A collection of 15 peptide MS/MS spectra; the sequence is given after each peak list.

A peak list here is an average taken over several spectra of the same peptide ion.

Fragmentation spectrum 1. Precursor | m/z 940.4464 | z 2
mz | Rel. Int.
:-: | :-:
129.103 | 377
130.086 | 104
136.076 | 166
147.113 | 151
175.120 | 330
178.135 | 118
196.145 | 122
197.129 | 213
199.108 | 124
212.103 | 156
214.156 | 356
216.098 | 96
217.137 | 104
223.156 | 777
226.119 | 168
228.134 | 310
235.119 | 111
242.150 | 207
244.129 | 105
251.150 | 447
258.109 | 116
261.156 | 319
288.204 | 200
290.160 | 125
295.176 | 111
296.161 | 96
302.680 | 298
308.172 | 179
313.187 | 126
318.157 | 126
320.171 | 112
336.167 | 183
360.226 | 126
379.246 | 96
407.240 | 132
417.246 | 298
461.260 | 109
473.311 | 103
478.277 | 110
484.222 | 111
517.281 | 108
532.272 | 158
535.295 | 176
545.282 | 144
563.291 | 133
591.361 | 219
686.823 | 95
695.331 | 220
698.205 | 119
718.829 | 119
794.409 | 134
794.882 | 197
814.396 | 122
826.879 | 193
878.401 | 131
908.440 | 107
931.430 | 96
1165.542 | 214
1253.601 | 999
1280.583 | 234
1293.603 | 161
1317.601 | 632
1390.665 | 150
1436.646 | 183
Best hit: QIAMGVDGANEVYN[Deamidated]EIR
Reliability: 0.99
Cleavages seen: 11 of 16
Protein: Outer membrane lipoprotein DolP (dolP, P64596)
Organism: Escherichia coli
Matched peaks:
imm(Y)	136.076
y1+	175.120
a2+	214.156
b2+	242.150
y2+	288.204
b3-H2O+	295.176
b3-NH3+	296.161
b3+	313.187
y3+	417.246
b5-NH3+	484.222
y4+	532.272
y5+	695.331
y13++	718.829
y6+	794.409
prec-H2O++	931.430
y10+	1165.542
y11+	1280.583
y13+	1436.646

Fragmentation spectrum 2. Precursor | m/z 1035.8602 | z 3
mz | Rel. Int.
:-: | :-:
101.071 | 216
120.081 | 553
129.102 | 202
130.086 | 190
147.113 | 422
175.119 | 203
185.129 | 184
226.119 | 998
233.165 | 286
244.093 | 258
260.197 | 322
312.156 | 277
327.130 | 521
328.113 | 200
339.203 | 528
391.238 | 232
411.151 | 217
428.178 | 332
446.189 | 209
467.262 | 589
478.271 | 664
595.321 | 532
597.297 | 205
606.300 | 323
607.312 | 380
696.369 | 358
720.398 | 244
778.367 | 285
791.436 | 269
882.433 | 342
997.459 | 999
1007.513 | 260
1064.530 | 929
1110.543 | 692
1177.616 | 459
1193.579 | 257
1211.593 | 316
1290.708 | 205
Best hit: PQIQQTGEDITQDTLFLLGSEALESMIK
Reliability: 0.99
Cleavages seen: 20 of 27
Protein: Chain length determinant protein (wzzB, P76372)
Organism: Escherichia coli
Matched peaks:
imm(Q)	101.071
imm(F)	120.081
y1-H2O+	129.102
y1-NH3+	130.086
y1+	147.113
internal AL	185.129
b2+	226.119
internal QD	244.093
y2+	260.197
b3+	339.203
y3+	391.238
internal TQDT	446.189
b4+	467.262
y4+	478.271
b5+	595.321
y5+	607.312
b6+	696.369
y6+	720.398
y7+	791.436
b8+	882.433
b9+	997.459
y9+	1007.513
y10+	1064.530
b10+	1110.543
y11+	1177.616
b11-H2O+	1193.579
b11+	1211.593
y12+	1290.708

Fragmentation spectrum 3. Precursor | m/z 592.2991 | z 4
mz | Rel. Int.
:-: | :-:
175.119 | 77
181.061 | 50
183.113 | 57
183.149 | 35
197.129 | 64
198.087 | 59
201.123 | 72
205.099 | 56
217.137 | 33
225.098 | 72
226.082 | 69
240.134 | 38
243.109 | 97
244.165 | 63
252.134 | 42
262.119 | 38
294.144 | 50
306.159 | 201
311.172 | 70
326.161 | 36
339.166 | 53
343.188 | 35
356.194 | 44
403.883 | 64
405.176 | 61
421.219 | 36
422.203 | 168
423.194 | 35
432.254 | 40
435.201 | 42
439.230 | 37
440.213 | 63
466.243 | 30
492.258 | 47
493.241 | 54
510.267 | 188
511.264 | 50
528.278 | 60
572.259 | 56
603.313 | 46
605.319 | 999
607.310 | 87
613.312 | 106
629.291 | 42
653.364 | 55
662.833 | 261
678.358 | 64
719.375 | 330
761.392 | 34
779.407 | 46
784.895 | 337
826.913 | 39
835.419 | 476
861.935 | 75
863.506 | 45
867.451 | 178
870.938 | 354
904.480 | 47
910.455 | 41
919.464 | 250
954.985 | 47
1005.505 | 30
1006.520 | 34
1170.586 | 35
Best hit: QN[Deamidated]LTAPATMIDWRPVVHEMR
Reliability: 0.99
Cleavages seen: 14 of 19
Protein: Xaa-Pro aminopeptidase (pepP, P15034)
Organism: Escherichia coli
Matched peaks:
y1+	175.119
internal PV	197.129
b2-H2O+	226.082
internal APA	240.134
y2+	306.159
b3-H2O+	339.166
internal WR	343.188
y9+++	403.883
y3+	435.201
b4-H2O+	440.213
y4+	572.259
y9++	605.319
y15+++	613.312
internal PATMID	629.291
y10++	662.833
y11++	719.375
y12++	784.895
y13-NH3++	826.913
y13++	835.419
y14-H2O++	861.935
y7+	867.451
y14++	870.938
y15-H2O++	910.455
y15++	919.464
y16++	954.985
y17++	1005.505
y8-NH3+	1006.520

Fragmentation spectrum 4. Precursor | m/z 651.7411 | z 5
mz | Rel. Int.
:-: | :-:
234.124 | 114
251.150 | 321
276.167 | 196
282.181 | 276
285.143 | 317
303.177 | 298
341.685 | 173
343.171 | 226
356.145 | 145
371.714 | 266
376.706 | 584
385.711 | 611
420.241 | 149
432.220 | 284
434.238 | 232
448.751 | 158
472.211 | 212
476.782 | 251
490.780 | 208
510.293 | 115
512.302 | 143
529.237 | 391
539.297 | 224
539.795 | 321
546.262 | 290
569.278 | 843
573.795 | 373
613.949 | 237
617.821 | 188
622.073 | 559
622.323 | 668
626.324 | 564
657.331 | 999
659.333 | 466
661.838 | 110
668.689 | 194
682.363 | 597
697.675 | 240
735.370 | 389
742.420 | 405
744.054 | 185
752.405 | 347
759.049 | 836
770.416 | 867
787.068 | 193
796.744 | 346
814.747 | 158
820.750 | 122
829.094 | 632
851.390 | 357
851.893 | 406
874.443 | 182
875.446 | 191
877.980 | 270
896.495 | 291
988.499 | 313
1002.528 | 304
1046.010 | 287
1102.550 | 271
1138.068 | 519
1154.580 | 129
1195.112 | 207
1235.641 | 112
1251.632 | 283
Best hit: RADEGKLPLALDSRPPSEAPEETLLHEQR
Reliability: 0.99
Cleavages seen: 20 of 28
Protein: Probable pyruvate-flavodoxin oxidoreductase (ydbK, P52647)
Organism: Escherichia coli
Matched peaks:
internal LH	251.150
internal PLA	282.181
y4++	285.143
y2+	303.177
y5++	341.685
b3+	343.171
internal PEE	356.145
b7-H2O++	376.706
b7++	385.711
y3+	432.220
b8++	434.238
y7++	448.751
b4+	472.211
b9++	490.780
internal PLALD	510.293
b5+	529.237
y4+	569.278
y10++	626.324
b6+	657.331
y17+++	659.333
y11++	661.838
b19+++	668.689
y5+	682.363
y18+++	697.675
y19+++	735.370
a7+	742.420
b21+++	744.054
b7-H2O+	752.405
y20+++	759.049
b7+	770.416
b22+++	787.068
y21+++	796.744
b23+++	820.750
y22+++	829.094
y7+	896.495
y17++	988.499
b19++	1002.528
y18++	1046.010
y19++	1102.550
y20++	1138.068
y9+	1154.580
y10+	1251.632

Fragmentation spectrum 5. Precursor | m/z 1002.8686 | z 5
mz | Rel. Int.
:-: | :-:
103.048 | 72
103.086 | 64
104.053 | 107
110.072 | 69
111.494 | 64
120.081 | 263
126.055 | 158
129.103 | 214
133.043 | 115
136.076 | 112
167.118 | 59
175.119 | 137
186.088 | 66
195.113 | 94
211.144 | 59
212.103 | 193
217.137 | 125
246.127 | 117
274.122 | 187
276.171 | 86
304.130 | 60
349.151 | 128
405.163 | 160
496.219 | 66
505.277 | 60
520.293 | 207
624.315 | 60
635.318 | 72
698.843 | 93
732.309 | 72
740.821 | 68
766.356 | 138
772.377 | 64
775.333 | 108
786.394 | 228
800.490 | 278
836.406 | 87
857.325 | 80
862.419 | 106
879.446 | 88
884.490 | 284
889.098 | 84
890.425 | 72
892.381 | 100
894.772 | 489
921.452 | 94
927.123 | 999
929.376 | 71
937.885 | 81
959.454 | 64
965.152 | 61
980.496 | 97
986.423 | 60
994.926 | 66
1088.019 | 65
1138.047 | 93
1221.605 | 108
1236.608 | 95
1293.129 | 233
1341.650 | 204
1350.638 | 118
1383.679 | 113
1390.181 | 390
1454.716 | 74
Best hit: QGYFKPNGDESQESFC[Carbamidomethyl]IMIPPPNVTGSLHMGHAFQQTIMDTMIR
Reliability: 0.90
Cleavages seen: 20 of 43
Protein: Valine--tRNA ligase (valS, P07118)
Organism: Escherichia coli
Matched peaks:
imm(M)	104.053
imm(H)	110.072
imm(F)	120.081
imm(C(cam))	133.043
imm(Y)	136.076
internal PP-CO	167.118
y1+	175.119
b2+	186.088
internal PP	195.113
internal IP	211.144
internal PN	212.103
internal C[Carbamidomethyl]I-CO	246.127
internal C[Carbamidomethyl]I	274.122
internal FK	276.171
b3+	349.151
internal C[Carbamidomethyl]IM	405.163
b4+	496.219
internal PPPNV	505.277
y4+	520.293
b5+	624.315
y5+	635.318
b13-NH3++	732.309
b13++	740.821
y6+	766.356
b14-H2O++	775.333
y23+++	862.419
y7+	879.446
y15++	890.425
y24+++	894.772
y25+++	927.123
b16-NH3++	929.376
b16++	937.885
y8+	980.496
y20++	1138.047
y10+	1236.608
y23++	1293.129
y24++	1341.650
y11+	1383.679
y25++	1390.181
y12+	1454.716

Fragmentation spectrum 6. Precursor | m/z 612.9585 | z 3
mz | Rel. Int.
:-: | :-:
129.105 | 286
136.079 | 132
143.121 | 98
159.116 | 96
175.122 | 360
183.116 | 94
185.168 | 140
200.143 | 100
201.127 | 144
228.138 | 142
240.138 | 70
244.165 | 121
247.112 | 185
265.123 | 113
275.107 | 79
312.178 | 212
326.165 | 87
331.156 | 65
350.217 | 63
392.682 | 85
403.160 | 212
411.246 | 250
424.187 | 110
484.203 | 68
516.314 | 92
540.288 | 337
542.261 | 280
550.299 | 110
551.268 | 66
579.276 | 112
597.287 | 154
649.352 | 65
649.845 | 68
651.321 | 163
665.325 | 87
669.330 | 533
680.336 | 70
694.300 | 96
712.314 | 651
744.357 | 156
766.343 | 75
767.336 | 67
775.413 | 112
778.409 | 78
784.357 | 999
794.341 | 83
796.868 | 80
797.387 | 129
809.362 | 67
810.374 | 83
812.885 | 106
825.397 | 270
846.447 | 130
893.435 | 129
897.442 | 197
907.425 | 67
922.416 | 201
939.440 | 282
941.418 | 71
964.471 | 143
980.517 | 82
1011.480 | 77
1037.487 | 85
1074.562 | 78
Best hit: Q[Gln->pyro-Glu]DEKLDIN[Deamidated]IDEEVHR
Reliability: 0.99
Cleavages seen: 10 of 14
Protein: Acetyl-coenzyme A carboxylase carboxyl transferase subunit alpha (accA, P0ABD5)
Organism: Escherichia coli
Matched peaks:
y2+	312.178
y5-H2O++	326.165
y6++	392.682
y3+	411.246
b4+	484.203
y4+	540.288
b5-H2O+	579.276
b5+	597.287
y5-H2O+	651.321
y5+	669.330
b6-H2O+	694.300
b6+	712.314
y6-H2O+	766.343
y6-NH3+	767.336
y6+	784.357
y13-NH3++	797.387
b7+	825.397
y7+	897.442
b8-H2O+	922.416

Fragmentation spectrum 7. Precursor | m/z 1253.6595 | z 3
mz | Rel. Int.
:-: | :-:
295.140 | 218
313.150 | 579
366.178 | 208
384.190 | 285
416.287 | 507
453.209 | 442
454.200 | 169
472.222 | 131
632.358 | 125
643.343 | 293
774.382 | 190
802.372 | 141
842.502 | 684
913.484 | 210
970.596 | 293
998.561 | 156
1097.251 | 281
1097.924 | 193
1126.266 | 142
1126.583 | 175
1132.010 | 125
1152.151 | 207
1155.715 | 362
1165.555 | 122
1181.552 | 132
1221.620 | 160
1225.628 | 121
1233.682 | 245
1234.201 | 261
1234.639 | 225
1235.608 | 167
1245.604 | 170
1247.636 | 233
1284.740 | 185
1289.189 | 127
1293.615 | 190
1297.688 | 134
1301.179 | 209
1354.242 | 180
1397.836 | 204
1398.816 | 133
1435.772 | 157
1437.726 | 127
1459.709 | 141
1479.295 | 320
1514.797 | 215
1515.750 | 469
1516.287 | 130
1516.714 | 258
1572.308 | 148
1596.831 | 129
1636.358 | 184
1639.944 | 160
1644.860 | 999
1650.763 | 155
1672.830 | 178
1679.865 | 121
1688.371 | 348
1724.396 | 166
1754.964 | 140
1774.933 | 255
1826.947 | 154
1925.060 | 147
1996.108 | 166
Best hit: PNTASPYASYLQYGHIAGIDEILEGKKPITDLGVK
Reliability: 0.99
Cleavages seen: 22 of 34
Protein: Periplasmic oligopeptide-binding protein OppA (oppA, P23843)
Organism: Escherichia coli
Matched peaks:
b3-H2O+	295.140
b3+	313.150
b4-H2O+	366.178
b4+	384.190
y4+	416.287
b5-H2O+	453.209
b5-NH3+	454.200
y6+	632.358
a8+	774.382
b8+	802.372
y8+	842.502
y9+	970.596
y19++	998.561
y22++	1152.151
y11+	1155.715
b11+	1165.555
b22++	1181.552
y23++	1233.682
y23++ M+1	1234.201
prec-H2O+++	1247.636
y12+	1284.740
y24-NH3++	1289.189
b12+	1293.615
y24++	1297.688
y25++	1354.242
y13+	1397.836
y26++	1435.772
y27++	1479.295
y28++	1514.797
y30-NH3++	1636.358
y15+	1639.944
y30++	1644.860
b15+	1650.763
y31-NH3++	1679.865
y31++	1688.371
y16+	1754.964
y18+	1925.060
y19+	1996.108

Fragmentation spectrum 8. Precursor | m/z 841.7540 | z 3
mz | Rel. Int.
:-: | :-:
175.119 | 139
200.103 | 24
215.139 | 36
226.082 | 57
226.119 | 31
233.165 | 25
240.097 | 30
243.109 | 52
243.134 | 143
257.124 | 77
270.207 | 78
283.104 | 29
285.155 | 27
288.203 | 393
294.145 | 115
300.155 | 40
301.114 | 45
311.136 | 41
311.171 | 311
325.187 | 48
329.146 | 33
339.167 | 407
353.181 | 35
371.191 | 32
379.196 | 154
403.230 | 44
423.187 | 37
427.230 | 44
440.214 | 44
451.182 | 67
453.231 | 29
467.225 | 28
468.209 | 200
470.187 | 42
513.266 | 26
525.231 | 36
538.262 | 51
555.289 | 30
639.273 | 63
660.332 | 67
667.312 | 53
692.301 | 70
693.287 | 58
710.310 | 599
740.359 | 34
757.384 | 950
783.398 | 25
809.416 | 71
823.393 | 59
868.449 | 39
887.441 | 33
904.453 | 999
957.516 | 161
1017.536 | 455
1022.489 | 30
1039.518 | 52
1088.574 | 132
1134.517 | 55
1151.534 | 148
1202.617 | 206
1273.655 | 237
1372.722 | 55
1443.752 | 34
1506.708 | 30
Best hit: Q[Gln->pyro-Glu]NLEGNALEQAVANAIFPQEDLR
Reliability: 0.99
Cleavages seen: 19 of 22
Protein: Uncharacterized protein YgfM (ygfM, P64557)
Organism: Escherichia coli
Matched peaks:
y1+	175.119
internal QA	200.103
internal LE-CO	215.139
b2+	226.082
internal PQ	226.119
internal GNA	243.109
internal LE	243.134
internal ANA	257.124
internal EGN-H2O	283.104
internal VAN	285.155
y2+	288.203
internal LEG	300.155
internal EGN	301.114
internal EQA-H2O	311.136
a3+	311.171
internal EQA	329.146
b3+	339.167
internal LEQ-H2O	353.181
internal LEQ	371.191
y6++	379.196
y3+	403.230
a4+	440.214
b4-NH3+	451.182
b4+	468.209
internal PQED	470.187
b5+	525.231
b6+	639.273
y5+	660.332
b7-H2O+	692.301
b7-NH3+	693.287
b7+	710.310
y6-NH3+	740.359
y6+	757.384
b8+	823.393
y7+	904.453
y8+	1017.536
y9+	1088.574
b11+	1151.534
y10+	1202.617
y11+	1273.655
y12+	1372.722
y13+	1443.752
b15+	1506.708

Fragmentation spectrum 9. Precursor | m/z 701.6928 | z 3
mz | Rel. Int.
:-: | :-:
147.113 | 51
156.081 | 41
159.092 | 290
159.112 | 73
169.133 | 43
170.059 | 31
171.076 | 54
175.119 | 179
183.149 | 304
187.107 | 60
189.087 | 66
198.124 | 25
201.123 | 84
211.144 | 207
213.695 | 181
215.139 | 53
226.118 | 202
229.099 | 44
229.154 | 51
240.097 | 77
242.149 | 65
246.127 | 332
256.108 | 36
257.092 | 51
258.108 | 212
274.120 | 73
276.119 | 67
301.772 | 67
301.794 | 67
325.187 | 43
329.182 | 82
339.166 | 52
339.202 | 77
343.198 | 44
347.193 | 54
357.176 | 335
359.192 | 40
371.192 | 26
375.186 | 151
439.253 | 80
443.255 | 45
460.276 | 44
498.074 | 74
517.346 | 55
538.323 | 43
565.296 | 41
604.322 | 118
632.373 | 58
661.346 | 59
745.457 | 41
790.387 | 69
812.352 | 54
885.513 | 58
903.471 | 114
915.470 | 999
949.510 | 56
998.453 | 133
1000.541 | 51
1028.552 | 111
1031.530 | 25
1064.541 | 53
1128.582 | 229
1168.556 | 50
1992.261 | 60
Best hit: PIVEVTDADVDGM[Oxidation]LDTLRK
Reliability: 0.90
Cleavages seen: 9 of 18
Protein: Trigger factor (tig, P0A850)
Organism: Escherichia coli
Matched peaks:
y1+	147.113
a2+	183.149
b2+	211.144
b4+	439.253
y4+	517.346
b5+	538.323
y5+	632.373
y6+	745.457
y8-CH4SO+	885.513
y8+	949.510
y9-CH4SO+	1000.541
y9+	1064.541

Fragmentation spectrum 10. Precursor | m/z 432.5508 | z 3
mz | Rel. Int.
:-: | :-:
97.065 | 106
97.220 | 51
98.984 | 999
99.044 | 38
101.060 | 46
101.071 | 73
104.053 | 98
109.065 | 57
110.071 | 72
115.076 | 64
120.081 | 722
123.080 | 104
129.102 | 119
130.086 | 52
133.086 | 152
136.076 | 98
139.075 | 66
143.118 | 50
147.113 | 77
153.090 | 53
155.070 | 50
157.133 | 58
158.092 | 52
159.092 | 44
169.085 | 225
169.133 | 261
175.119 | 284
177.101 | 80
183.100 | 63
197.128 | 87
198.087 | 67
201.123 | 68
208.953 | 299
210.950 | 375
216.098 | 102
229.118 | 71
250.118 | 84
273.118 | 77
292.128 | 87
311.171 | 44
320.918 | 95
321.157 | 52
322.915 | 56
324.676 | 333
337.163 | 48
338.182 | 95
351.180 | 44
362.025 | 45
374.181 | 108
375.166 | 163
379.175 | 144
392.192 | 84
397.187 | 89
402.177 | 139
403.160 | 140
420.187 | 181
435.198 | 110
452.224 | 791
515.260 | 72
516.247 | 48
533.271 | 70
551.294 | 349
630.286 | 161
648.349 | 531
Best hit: QSGFLDPVNYR
Reliability: 0.99
Cleavages seen: 9 of 10
Protein: Outer membrane protein Slp (slp, P37194)
Organism: Escherichia coli
Matched peaks:
a1+	101.071
imm(F)	120.081
imm(Y)	136.076
y1-NH3+	158.092
internal PV-CO	169.133
y1+	175.119
internal PV	197.128
b2-H2O+	198.087
internal LD-CO	201.123
b2+	216.098
internal LD	229.118
b3+	273.118
internal SGF	292.128
internal PVN	311.171
y2-NH3+	321.157
y5++	324.676
y2+	338.182
a4+	392.192
b4-H2O+	402.177
b4-NH3+	403.160
b4+	420.187
y3-NH3+	435.198
y3+	452.224
b5-H2O+	515.260
b5-NH3+	516.247
b5+	533.271
y4+	551.294
b6-H2O+	630.286
y5+	648.349

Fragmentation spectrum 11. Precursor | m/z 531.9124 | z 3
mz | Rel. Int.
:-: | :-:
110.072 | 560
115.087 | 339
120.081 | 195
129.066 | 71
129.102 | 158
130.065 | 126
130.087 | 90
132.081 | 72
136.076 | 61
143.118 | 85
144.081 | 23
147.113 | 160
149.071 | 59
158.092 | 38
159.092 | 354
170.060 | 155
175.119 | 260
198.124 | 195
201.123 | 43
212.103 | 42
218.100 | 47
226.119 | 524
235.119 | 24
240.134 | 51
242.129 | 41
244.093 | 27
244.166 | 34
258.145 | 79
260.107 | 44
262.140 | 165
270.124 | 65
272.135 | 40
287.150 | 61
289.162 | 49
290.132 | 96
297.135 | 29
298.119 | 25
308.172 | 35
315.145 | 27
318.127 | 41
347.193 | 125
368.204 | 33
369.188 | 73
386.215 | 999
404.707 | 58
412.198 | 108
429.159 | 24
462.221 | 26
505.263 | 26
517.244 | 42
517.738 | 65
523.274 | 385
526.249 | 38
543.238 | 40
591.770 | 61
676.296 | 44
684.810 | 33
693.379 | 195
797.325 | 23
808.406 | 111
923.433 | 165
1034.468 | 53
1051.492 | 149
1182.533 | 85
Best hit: PQWMQDDGIHPNR
Reliability: 0.99
Cleavages seen: 10 of 12
Protein: Thioesterase 1/protease 1/lysophospholipase L1 (tesA, P0ADA1)
Organism: Escherichia coli
Matched peaks:
imm(H)	110.072
y1-NH3+	158.092
imm(W)	159.092
y1+	175.119
a2+	198.124
internal PN	212.103
b2+	226.119
internal HP	235.119
internal QD	244.093
internal MQ	260.107
y4++	262.140
y2-NH3+	272.135
internal QW-CO	287.150
y2+	289.162
internal WM-CO	290.132
internal GIH	308.172
internal QW	315.145
internal WM	318.127
y6++	347.193
y3-H2O+	368.204
y3-NH3+	369.188
y3+	386.215
y7++	404.707
b3+	412.198
y8++	462.221
y4-H2O+	505.263
y9-H2O++	517.244
y9-NH3++	517.738
y4+	523.274
y9++	526.249
b4+	543.238
y10++	591.770
y11-NH3++	676.296
y11++	684.810
y6+	693.379
y7+	808.406
y8+	923.433
y9-NH3+	1034.468
y9+	1051.492
y10+	1182.533

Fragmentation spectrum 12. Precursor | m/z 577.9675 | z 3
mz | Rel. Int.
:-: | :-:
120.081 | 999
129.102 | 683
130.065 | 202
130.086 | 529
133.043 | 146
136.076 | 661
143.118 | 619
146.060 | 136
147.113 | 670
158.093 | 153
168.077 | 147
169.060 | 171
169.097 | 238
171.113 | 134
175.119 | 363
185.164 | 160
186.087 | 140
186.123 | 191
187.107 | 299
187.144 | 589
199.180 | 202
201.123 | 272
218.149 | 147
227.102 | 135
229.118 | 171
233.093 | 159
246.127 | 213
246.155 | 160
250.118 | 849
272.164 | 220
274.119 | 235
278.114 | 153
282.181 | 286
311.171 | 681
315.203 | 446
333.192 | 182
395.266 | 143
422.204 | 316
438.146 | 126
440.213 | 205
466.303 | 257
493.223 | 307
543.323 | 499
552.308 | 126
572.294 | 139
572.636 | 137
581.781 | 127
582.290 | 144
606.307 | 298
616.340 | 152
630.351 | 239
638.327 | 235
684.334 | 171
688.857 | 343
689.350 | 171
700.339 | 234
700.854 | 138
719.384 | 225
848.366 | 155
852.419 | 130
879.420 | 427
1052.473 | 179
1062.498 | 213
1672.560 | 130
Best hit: QGGITLMMDRLSNPAK
Reliability: 0.90
Cleavages seen: 7 of 15
Protein: Ketol-acid reductoisomerase (NADP(+)) (ilvC, P05793)
Organism: Escherichia coli
Matched peaks:
y1-H2O+	129.102
y1-NH3+	130.086
y1+	147.113
a2+	158.093
b2-H2O+	168.077
b2-NH3+	169.060
b2+	186.087
y2-NH3+	201.123
y2+	218.149
internal GIT	272.164
y3+	315.203
b5-NH3+	440.213
b6-H2O+	552.308
prec-NH3+++	572.294
prec-NH3+++ M+1	572.636
y10++	581.781
y10++ M+1	582.290
y11++	638.327
b7-NH3+	684.334
y12++	688.857
y12++ M+1	689.350
b13-H2O++	700.339

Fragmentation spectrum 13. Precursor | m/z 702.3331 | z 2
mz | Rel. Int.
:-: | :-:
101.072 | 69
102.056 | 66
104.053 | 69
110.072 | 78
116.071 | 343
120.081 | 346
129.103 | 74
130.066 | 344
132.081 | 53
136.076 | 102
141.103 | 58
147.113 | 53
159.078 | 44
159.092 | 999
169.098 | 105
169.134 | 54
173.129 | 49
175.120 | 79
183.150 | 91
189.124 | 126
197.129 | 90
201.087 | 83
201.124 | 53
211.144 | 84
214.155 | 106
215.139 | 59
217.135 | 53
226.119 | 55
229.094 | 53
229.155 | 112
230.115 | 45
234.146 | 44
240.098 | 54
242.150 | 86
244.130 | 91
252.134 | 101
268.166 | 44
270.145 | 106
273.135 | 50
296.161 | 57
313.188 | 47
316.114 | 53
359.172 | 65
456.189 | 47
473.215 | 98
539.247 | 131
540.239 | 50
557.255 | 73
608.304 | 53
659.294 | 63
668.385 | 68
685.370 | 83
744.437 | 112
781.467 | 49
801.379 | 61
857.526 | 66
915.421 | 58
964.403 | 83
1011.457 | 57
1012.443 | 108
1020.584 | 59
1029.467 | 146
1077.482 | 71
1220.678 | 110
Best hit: QLAEDPFNNWVA
Reliability: 0.99
Cleavages seen: 7 of 11
Protein: Small ribosomal subunit protein bS1 (rpsA, P0AG67)
Organism: Escherichia coli
Matched peaks:
a1+	101.072
imm(E)	102.056
imm(F)	120.081
imm(W)	159.092
y2+	189.124
a2+	214.155
b2+	242.150
b3-NH3+	296.161
b3+	313.188
internal AED	316.114
internal PFN	359.172
internal PFNN	473.215
b5-H2O+	539.247
b5+	557.255
internal PFNNW	659.294
b7+	801.379
b8+	915.421
b9-H2O+	1011.457
b9-NH3+	1012.443
b9+	1029.467

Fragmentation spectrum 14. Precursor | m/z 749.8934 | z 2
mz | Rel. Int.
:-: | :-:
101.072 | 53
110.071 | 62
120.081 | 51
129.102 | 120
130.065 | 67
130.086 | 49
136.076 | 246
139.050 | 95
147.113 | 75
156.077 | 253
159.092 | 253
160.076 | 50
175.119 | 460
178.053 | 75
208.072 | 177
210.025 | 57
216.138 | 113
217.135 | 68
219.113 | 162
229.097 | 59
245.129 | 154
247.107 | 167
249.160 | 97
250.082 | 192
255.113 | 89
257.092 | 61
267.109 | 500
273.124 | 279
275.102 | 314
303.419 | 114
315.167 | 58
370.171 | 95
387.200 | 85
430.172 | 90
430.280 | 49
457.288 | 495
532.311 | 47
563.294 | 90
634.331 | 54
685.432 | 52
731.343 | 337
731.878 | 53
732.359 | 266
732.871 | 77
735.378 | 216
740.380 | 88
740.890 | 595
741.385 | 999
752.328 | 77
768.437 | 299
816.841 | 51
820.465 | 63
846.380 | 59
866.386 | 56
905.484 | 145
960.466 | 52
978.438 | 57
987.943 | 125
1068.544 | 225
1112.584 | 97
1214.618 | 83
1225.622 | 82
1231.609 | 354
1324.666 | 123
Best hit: QRAALIDC[Carbamidomethyl]LAPDR
Reliability: 0.90
Cleavages seen: 5 of 12
Protein: Outer membrane protein A (ompA, P0A910)
Organism: Escherichia coli
Matched peaks:
a1+	101.072
y1+	175.119
y2-NH3+	273.124
y3-NH3+	370.171
y3+	387.200
y10-H2O++	563.294
y6+	731.343
prec-H2O++	740.890
prec-NH3++	741.385
b7+	768.437
y7+	846.380
b10+	1112.584
y11+	1214.618
b12+	1324.666

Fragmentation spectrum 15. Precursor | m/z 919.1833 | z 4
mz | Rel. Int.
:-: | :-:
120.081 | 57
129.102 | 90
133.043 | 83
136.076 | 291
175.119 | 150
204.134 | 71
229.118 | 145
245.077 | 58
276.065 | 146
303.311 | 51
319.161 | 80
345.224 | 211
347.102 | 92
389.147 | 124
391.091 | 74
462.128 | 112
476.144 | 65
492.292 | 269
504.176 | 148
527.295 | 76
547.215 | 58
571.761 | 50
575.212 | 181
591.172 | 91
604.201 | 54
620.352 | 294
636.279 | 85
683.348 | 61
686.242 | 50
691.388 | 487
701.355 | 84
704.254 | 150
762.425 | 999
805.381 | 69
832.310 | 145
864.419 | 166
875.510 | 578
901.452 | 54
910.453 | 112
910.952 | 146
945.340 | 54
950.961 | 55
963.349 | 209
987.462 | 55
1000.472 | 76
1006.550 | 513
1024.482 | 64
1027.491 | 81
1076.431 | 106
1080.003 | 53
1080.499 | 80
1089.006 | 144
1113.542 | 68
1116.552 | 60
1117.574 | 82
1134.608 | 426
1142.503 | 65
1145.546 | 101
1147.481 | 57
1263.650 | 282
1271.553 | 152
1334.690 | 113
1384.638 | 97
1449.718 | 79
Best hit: RAEGISSYYDELIEM[Oxidation]TSYWHLLGEGTHTVN[Deamidated]GK
Reliability: 0.90
Cleavages seen: 14 of 31
Protein: Ribonucleoside-diphosphate reductase 1 subunit beta (nrdB, P69924)
Organism: Escherichia coli
Matched peaks:
y1-H2O+	129.102
imm(Y)	136.076
y2+	204.134
y3+	319.161
b5+	527.295
b10++	571.761
b11++	636.279
b7+	701.355
b14-NH3++	805.381
b8+	864.419
y17++	950.961
y10+	1000.472
y18++	1024.482
b9+	1027.491
y19-H2O++	1080.003
y19-NH3++	1080.499
y19++	1089.006
y11+	1113.542
b10+	1142.503
y20++	1145.546
b11+	1271.553
b12+	1384.638

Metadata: The sample was prepared from Escherichia coli. MS2 fragmentation method: HCD.